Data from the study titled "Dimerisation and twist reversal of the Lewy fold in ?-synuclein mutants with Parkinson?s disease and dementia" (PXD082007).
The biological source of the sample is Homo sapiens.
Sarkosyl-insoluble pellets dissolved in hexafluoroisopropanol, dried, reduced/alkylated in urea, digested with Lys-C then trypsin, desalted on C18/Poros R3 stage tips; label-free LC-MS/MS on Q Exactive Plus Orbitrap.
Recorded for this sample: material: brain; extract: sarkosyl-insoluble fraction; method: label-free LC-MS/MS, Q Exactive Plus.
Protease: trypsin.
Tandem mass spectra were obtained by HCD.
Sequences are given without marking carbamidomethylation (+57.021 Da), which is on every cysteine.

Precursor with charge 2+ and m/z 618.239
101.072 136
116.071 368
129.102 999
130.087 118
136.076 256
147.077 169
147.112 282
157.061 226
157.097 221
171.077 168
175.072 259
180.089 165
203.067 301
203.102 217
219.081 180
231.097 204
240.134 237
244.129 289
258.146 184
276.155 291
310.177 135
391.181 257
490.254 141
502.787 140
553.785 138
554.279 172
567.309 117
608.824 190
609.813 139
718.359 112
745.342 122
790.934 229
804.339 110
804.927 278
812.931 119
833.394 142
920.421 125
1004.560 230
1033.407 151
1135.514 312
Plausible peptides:
* SDDNSYDEKY | weak, 55%
* something else | weak, 45%
Observed mass: 1234.463 Da
Fragment assignments: 203.067 = b2; 175.072 = a2; 136.076 = imm Y; 1033.407 = y8; 310.177 = y2; 804.339 = y6